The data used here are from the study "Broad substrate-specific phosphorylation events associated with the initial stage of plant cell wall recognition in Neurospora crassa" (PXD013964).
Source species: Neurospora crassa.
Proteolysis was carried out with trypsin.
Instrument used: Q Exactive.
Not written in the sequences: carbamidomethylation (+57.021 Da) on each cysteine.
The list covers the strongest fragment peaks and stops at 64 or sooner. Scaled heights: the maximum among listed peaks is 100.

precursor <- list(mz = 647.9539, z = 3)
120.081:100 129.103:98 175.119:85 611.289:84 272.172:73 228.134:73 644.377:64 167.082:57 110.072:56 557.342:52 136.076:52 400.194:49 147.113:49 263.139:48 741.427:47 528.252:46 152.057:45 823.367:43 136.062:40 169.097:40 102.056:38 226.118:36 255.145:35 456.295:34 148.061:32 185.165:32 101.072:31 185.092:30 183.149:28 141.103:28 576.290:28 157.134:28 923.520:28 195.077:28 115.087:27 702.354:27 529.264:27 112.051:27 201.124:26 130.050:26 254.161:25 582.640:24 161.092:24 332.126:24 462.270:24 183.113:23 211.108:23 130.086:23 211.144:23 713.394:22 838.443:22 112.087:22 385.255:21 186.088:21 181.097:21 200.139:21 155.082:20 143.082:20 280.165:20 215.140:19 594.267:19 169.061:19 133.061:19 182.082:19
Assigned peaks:
mz,ion
175.12,y1
272.17,y2
385.26,y3
456.30,y4
557.34,y5
644.38,y6
741.43,y7
400.19,b3
528.25,b4
254.16,y2-H2O
255.15,y2-NH3
462.27,y9-H3PO4^2
611.29,b5-H3PO4
823.37,b7-H3PO4
101.07,imm Q
112.09,imm R-NH3
First choice: RQDQT[Phospho]PDIS[Phospho]PSTALPR
Reliability: 0.99
Molecular formula: C74H126N24O33P2
Cleavages seen: 9 of 15
Order not shown by the fragments: R1-D3, T5-S9